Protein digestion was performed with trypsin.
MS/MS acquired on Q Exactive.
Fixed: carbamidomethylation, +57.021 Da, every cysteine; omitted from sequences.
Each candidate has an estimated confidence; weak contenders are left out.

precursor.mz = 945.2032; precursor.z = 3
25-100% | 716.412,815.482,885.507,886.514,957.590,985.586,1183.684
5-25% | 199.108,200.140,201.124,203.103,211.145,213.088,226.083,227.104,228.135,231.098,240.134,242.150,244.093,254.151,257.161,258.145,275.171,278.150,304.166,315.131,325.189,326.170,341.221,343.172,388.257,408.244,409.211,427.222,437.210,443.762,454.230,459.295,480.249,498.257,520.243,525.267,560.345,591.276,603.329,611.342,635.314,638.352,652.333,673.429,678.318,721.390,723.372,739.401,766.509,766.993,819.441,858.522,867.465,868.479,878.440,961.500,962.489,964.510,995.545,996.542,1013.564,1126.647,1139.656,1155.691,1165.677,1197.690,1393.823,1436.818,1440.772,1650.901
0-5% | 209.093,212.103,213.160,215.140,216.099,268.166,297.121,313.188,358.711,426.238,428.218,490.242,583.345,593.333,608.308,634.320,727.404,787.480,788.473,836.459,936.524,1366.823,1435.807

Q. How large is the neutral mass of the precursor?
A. Using (m/z − 1.00728) × 3, the mass is 2832.588 Da.

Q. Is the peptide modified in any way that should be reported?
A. No modification to report.

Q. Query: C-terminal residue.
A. Lysine, symbol K.

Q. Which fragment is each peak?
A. 275.171 y2, 388.257 y3, 459.295 y4, 560.345 y5, 673.429 y6, 885.507 y8, 1013.564 y9, 1126.647 y10, 1197.690 y11, 1440.772 y13, 1650.901 y15, 343.172 b3, 490.242 b4, 603.329 b5, 716.412 b6, 358.711 b6^2, 815.482 b7, 408.244 b7^2, 886.514 b8, 443.762 b8^2, 985.586 b9, 1183.684 b11, 1393.823 b13, 257.161 y2-H2O, 258.145 y2-NH3, 868.479 y8-NH3, 995.545 y9-H2O, 996.542 y9-NH3, 1165.677 b11-H2O, 583.345 b11-H2O^2, 787.480 a7, 858.522 a8, 957.590 a9, 1155.691 a11, 199.108 PT internal, 200.140 IN-CO internal, 211.145 PI internal, 213.088 PD internal, 213.160 IV internal, 215.140 LT internal, 216.099 NE-CO internal, 226.083 NE-H2O internal, 228.135 IN internal, 242.150 LQ internal, 244.093 NE internal, 268.166 AVP internal, 297.121 NEA-H2O internal, 313.188 ALQ internal, 315.131 NEA internal, 325.189 PIN internal, 326.170 PDL internal, 426.238 TPIN internal, 427.222 PDLT internal, 428.218 INEA internal, 454.230 PINE internal, 498.257 PDLTA internal, 525.267 PINEA internal, 611.342 PDLTAL internal, 638.352 PINEAL internal, 652.333 PTPINE internal

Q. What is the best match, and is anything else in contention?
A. RADFIIVAVPTPINEALQPDLTALQK
Estimated probability: 0.99

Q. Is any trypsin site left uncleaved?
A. Yes: after R1 (1 in all).

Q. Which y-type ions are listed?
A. y2, y3, y4, y5, y6, y8, y9, y10, y11, y13 and y15.

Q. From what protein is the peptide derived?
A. UDP-glucose/GDP-mannose dehydrogenase family protein (NITMOv2_3370, A0A0K2GGL3), residues 75 to 100.

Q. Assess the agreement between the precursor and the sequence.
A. m/z calculated: 945.1989. Resulting error: +4.5 ppm.